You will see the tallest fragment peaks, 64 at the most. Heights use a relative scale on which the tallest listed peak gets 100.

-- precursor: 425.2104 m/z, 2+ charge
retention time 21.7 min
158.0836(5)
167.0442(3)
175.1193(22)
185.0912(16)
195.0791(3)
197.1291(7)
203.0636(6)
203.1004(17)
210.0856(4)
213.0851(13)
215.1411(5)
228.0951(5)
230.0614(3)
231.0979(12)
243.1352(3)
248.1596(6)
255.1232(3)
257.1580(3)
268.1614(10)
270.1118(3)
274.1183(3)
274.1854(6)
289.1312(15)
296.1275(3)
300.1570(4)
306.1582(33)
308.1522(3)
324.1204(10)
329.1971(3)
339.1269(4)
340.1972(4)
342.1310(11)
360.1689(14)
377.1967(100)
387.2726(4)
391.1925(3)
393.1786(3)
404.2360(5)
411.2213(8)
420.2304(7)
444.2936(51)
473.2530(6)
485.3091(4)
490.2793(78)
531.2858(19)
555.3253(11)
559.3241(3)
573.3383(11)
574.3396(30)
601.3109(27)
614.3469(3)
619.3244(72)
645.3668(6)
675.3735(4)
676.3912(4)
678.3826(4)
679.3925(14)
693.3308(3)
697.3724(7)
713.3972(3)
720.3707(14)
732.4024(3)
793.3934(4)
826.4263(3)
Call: ETELAMR
Est. probability: 99%
Mods: none; Elemental formula: C34H60N10O13S; Calculated mass: 848.4062 Da; Precursor error: +0.1 ppm; Cleavages seen: 6 of 6; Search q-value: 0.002; Protein: Keratin, type I cytoskeletal 18 (Krt18, Q5BJY9); Organism: Rattus norvegicus; Precursor neutral mass: 848.406 Da; Stretches of unproven order: none
Peak identities: 175.1193 is y1 +R; 306.1582 is y2 +M; 377.1967 is y3 +A; 490.2793 is y4 +L; 619.3244 is y5 +E; 720.3707 is y6 +T; 231.0979 is b2 +ET; 289.1312 is y2-NH3; 360.1689 is y3-NH3; 473.2530 is y4-NH3; 601.3109 is y5-H2O; 213.0851 is b2-H2O; 342.1310 is b3-H2O; 203.1004 is a2; 215.1411 is internal EL-CO; 243.1352 is internal EL

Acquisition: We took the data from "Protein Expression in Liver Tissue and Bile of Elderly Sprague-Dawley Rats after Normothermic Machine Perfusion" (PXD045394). The sample analysed here came from Rattus norvegicus. The sample: strain: Sprague-Dawley; material: liver tissue. Enzyme: trypsin. The instrument used was impact II.